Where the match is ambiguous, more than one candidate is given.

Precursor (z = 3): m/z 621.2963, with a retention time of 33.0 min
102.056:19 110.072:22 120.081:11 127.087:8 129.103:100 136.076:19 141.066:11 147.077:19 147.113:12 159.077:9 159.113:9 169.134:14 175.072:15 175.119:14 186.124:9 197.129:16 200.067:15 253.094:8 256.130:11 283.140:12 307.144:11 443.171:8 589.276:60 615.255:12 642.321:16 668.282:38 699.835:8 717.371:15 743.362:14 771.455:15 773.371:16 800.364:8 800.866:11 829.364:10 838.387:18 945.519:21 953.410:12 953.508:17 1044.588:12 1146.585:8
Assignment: (carb)-SSVFDHGC(cam)IVKPGQC(cam)K
Estimated probability: 0.80
Other candidates: none of these, probability 0.20
Peak identities: 110.07 [imm(H)]; 120.08 [imm(F)]; 129.10 [y1-H2O]; 147.11 [y1]; 200.07 [b2-H2O]; 283.14 [int PGQ]; 307.14 [y2]; 443.17 [int PGQC(cam)]; 589.28 [y5]; 642.32 [y11++]; 699.84 [y12++]; 717.37 [y6]; 773.37 [y13++]; 1146.59 [y10]

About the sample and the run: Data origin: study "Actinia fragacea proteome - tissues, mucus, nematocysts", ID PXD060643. This one is from Actinia fragacea. Sample conditions: extract: SDT buffer protein extract, trypsin digest. Digest: trypsin. MS instrument: Q Exactive HF | fragmentation: HCD.